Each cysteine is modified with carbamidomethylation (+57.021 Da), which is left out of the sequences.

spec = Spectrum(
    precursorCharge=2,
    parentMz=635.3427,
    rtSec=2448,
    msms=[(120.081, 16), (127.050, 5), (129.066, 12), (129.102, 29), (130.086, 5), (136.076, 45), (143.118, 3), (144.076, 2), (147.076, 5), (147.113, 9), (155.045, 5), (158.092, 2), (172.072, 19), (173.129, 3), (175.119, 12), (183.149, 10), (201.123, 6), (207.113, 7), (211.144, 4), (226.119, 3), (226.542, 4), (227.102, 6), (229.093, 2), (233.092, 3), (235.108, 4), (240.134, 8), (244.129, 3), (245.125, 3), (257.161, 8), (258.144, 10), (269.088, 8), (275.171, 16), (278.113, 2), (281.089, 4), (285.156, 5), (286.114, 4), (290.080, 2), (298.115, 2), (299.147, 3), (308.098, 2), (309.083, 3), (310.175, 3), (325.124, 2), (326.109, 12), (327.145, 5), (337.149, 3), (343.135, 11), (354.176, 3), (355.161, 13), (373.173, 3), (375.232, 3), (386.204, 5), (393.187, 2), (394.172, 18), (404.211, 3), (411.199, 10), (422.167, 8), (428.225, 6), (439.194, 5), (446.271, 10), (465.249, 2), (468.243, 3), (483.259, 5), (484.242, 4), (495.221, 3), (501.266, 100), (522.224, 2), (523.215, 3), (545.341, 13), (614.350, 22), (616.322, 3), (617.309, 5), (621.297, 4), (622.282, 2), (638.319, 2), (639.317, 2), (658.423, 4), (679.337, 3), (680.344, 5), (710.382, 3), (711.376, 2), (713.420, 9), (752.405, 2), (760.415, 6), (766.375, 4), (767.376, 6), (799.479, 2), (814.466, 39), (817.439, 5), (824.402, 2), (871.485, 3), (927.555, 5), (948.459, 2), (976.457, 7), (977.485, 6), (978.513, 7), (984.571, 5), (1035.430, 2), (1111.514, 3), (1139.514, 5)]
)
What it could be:
1. GNNGITVIPEQK	99%
Calculated mass: 1268.6725 Da | Precursor mass error: -1.3 ppm | Explained intensity: 53% | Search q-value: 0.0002 | Protein match: Ion-translocating oxidoreductase complex subunit C (rnfC, H9U9Z4) | Location: 344-355 | Residues the ladder does not order: G1-N2
Peak labels: y1 147.113; y2 275.171; y3 404.211; y4 501.266; y5 614.350; y6 713.420; y7 814.466; y8 927.555; y9 984.571; b2 172.072; b3 286.114; b4 343.135; y1-H2O 129.102; y1-NH3 130.086; y2-H2O 257.161; y2-NH3 258.144; y3-H2O 386.204; y4-H2O 483.259; y4-NH3 484.242; b2-NH3 155.045; b3-NH3 269.088; b4-H2O 325.124; b4-NH3 326.109; b5-NH3 439.194; b7-H2O 638.319; a2 144.076; TV-CO internal 173.129; IP-CO internal 183.149; TV internal 201.123; IP internal 211.144; PE internal 227.102; NN internal 229.093; NGI internal 285.156; PEQ-H2O internal 337.149; PEQ internal 355.161; IPEQ internal 468.243

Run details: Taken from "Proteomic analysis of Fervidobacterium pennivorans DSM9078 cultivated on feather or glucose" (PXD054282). The sample was taken from Fervidobacterium pennivorans DSM 9078. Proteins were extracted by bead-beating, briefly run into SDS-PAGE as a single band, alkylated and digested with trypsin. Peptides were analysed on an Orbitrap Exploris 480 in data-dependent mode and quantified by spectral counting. Sample details: strain: DSM 9078; genome: CP003260. The enzyme used for digestion was trypsin. Run on Orbitrap Exploris 480.